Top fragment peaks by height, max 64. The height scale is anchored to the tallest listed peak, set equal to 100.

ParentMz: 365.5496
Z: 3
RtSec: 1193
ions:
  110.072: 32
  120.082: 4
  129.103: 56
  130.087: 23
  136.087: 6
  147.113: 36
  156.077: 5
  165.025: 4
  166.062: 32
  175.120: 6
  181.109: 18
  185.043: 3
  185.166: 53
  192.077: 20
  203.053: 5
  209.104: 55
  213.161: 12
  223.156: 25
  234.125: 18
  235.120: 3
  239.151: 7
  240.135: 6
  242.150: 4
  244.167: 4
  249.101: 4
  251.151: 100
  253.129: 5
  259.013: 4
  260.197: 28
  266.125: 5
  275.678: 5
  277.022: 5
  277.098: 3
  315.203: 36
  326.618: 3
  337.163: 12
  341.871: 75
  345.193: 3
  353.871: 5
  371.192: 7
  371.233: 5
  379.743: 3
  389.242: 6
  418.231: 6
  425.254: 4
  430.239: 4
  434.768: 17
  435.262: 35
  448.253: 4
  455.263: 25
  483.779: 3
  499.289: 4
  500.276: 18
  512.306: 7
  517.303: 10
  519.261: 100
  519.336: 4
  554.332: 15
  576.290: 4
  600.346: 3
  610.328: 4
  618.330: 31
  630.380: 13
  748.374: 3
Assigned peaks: {"110.072": "immonium H", "129.103": "y1-H2O+", "130.087": "y1-NH3+", "147.113": "y1+", "181.109": "a2+", "209.104": "b2+", "260.197": "y2+", "337.163": "b3+", "341.871": "y8+++", "345.193": "b6-NH3++", "371.192": "internal-LQE", "371.233": "y3-H2O+", "379.743": "y6++", "389.242": "y3+", "418.231": "b7++", "434.768": "y7-H2O++", "435.262": "y7-NH3++", "499.289": "y4-H2O+", "500.276": "y4-NH3+", "512.306": "y8++", "517.303": "y4+", "630.380": "y5+"}
Best match: AHQKLQELK [high]
Elemental formula: C48H83N15O14 | Taxon: Homo sapiens

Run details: Source species: Homo sapiens. Digestion: trypsin. MS2 fragmentation method: HCD.